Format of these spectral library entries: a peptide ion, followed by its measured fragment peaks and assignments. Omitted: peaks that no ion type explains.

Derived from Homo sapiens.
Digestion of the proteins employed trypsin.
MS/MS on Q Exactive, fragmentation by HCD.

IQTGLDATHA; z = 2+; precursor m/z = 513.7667
209.104 Th / 14 "y2-H2O"
225.124 Th / 34 "b2-NH3"
227.115 Th / 100 "y2"
239.114 Th / 13 "internal-TH"
242.151 Th / 45 "b2"
310.152 Th / 8 "y3-H2O"
328.163 Th / 38 "y3"
387.190 Th / 8 "internal-TGLD"
399.200 Th / 28 "y4"
425.179 Th / 8 "internal-DATH"
448.220 Th / 25 "y9-H2O(2+)"
627.312 Th / 16 "y6"
684.331 Th / 30 "y7"
767.372 Th / 14 "y8-H2O"
785.382 Th / 88 "y8"
896.415 Th / 30 "y9-NH3"
Confidence: 0.99